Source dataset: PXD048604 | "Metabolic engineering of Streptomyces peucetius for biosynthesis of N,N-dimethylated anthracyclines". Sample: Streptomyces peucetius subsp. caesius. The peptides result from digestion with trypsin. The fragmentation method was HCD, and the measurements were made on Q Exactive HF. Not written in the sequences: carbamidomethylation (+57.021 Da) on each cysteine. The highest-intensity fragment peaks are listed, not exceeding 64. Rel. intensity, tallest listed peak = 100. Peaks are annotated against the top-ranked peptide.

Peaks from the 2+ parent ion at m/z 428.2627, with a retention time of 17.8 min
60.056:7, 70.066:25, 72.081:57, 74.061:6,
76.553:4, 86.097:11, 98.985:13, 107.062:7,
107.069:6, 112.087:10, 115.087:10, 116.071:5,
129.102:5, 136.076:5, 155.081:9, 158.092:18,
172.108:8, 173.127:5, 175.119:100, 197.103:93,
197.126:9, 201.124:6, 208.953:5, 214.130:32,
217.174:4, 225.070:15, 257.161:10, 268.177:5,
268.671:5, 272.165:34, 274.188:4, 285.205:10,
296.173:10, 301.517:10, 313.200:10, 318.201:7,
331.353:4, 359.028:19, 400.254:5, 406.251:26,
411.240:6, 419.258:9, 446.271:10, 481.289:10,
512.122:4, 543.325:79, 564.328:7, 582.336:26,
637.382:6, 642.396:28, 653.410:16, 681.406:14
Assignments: y1 +R (175.119) | y2 +V (274.188) | y4 +AT (446.271) | y5 +P (543.325) | y5^2+ (272.165) | y6 +V (642.396) | b2 +GR (214.130) | b3 +V (313.200) | b5 +PA (481.289) | b6 +T (582.336) | b7 +V (681.406) | y1-17 (158.092) | y2-17 (257.161) | b2-17 (197.103) | b3-17 (296.173) | b6-18 (564.328) | a3 (285.205) | a7 (653.410) | p-18^2+ (419.258) | internal-TV-28 (173.127) | internal-TV (201.124) | imm(P) (70.066) | imm(V) (72.081) | imm(T) (74.061) | imm(R-17) (112.087)
Best match: GRVPATVR
ID confidence: 0.99
Alternatives: nothing close
Modifications: none
Explained intensity: 74%
Bonds covered: 6 of 7
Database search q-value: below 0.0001
Protein: Lsr2 family protein (OGH68_20570, A0ABY6IBP0)
Location: 96-103
Organism: Streptomyces peucetius
Measured neutral mass: 854.511 Da
Order taken from the database: G1-R2